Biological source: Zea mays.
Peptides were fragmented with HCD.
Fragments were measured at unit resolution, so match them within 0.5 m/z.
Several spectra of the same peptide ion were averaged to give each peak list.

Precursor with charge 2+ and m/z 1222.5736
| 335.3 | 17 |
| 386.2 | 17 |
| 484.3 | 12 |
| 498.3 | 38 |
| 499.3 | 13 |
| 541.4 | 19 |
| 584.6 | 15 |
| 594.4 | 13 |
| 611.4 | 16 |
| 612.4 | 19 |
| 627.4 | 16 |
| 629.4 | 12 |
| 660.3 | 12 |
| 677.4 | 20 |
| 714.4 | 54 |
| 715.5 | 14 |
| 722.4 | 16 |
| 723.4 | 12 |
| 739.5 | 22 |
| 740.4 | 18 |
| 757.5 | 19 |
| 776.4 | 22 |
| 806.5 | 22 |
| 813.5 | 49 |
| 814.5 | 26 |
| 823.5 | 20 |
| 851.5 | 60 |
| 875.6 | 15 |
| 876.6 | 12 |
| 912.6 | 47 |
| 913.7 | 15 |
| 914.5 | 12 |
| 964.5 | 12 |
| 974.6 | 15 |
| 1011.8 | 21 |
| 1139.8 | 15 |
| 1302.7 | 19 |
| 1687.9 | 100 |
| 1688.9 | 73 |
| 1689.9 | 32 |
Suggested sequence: LGTDNGAQPC(+57.02)QYQVVVSEYSTK
ID confidence: confident
Elemental formula: C104H162N28O38S
Theoretical neutral mass: 2443.1326 Da
Explained intensity: 65%
What each peak is:
y3: 335.3
b5-NH3: 484.3
y4: 498.3
y4 13C: 499.3
b6-NH3: 541.4
b7-H2O: 611.4
b7-NH3: 612.4
y5: 627.4
b7: 629.4
y6: 714.4
y6 13C: 715.5
b8-H2O: 739.5
b8: 757.5
y7: 813.5
y7 13C: 814.5
y8: 912.6
y8 13C: 913.7
y9: 1011.8
y10: 1139.8
y11: 1302.7
y14: 1687.9
y14 13C: 1688.9